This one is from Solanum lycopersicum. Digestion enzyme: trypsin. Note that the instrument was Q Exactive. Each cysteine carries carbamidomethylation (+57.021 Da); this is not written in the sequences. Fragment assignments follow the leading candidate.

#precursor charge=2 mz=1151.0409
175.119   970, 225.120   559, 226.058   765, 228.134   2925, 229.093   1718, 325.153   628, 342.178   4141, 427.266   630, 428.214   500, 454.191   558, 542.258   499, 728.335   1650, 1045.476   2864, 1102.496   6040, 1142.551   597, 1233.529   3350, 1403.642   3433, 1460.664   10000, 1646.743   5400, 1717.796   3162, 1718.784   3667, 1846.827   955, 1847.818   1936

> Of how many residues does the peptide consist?
Peptide length = 20 residues.

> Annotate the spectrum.
175.119 y1, 228.134 b2, 229.093 internal NN, 325.153 b3-NH3, 342.178 b3, 428.214 internal NLEA, 728.335 y5, 1045.476 y8, 1102.496 y9, 1233.529 y10, 1403.642 y12, 1460.664 y13, 1646.743 y14, 1717.796 y15, 1718.784 y15 13C, 1846.827 y16, 1847.818 y16 13C

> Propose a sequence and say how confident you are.
* INNLEAWGGLMGPGYNYFER [secure]

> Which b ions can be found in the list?
b2 and b3.